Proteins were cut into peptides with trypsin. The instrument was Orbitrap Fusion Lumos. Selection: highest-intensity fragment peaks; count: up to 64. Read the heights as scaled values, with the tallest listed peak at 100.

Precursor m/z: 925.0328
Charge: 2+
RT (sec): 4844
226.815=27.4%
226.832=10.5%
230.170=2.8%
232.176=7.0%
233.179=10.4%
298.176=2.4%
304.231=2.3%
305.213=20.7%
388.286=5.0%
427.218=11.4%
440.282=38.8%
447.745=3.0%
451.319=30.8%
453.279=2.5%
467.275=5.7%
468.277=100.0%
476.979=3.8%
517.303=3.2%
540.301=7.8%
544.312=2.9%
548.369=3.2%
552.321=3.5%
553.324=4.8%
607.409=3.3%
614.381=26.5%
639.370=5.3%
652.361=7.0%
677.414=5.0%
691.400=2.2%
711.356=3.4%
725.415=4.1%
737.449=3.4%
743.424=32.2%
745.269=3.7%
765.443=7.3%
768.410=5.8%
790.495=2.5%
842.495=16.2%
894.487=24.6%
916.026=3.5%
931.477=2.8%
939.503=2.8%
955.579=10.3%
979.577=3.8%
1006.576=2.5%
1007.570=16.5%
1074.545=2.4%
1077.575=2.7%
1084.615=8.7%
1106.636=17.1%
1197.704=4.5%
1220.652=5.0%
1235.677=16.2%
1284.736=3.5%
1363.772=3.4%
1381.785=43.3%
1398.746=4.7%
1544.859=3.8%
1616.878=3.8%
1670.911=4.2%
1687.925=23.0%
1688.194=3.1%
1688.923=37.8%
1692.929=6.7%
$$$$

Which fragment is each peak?
451.319: y_1 +K[TMTpro], 614.381: y_2 +Y, 743.424: y_3 +E, 842.495: y_4 +V, 955.579: y_5 +L, 1084.615: y_6 +E, 1197.704: y_7 +L, 1284.736: y_8 +S, 1381.785: y_9 +P, 691.400: y_9^2, 468.277: b_1 +[TMTpro]-Y, 652.361: b_3 +PS, 765.443: b_4 +L, 894.487: b_5 +E, 1007.570: b_6 +L, 1106.636: b_7 +V, 1235.677: b_8 +E, 1398.746: b_9 +Y, 725.415: y_3-H2O, 1363.772: y_9-H2O, 440.282: a_1, 737.449: a_4, 979.577: a_6, 916.026: parent-H2O^2, 298.176: internal PSL, 427.218: internal PSLE, 540.301: internal PSLEL, 639.370: internal PSLELV, 305.213: cleaved tag

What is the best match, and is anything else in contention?
[TMTpro]-YPSLELVEYK[TMTpro] (99%)

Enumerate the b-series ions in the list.
b1, b3, b4, b5, b6, b7, b8 and b9.